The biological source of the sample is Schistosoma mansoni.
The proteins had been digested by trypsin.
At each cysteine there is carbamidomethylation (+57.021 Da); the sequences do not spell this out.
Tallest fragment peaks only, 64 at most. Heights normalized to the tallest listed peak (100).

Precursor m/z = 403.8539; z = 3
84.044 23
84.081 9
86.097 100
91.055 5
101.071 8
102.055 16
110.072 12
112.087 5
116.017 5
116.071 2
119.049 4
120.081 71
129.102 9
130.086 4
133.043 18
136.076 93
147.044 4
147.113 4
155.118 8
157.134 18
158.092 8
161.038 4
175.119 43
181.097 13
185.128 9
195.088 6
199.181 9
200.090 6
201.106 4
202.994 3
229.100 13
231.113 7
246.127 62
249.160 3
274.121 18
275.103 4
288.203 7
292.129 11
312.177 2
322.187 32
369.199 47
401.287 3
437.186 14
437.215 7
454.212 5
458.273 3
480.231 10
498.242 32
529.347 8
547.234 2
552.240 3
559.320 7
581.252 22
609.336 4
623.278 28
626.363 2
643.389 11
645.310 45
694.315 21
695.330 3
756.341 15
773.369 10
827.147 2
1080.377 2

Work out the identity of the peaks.
imm(E-H2O)	84.044
imm(L/I)	86.097
imm(Q)	101.071
imm(E)	102.055
imm(H)	110.072
imm(R-NH3)	112.087
imm(F)	120.081
a1	133.043
imm(Y)	136.076
y1-NH3	158.092
y1	175.119
int(GH)	195.088
a2	246.127
b2	274.121
int(YQ)	292.129
y2	312.177
y3	369.199
b3	437.186
y4-H2O	480.231
y4	498.242
b4-H2O	547.234
y5	645.310
y6-NH3	756.341
y6	773.369

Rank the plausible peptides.
CLYQFEGHR [0.99]
Looks chimeric with: LAADDFR/2 at m/z 404.20, with b2 185.128, y2 322.187, y3 437.215, y4 552.240, y5 623.278, y6 694.315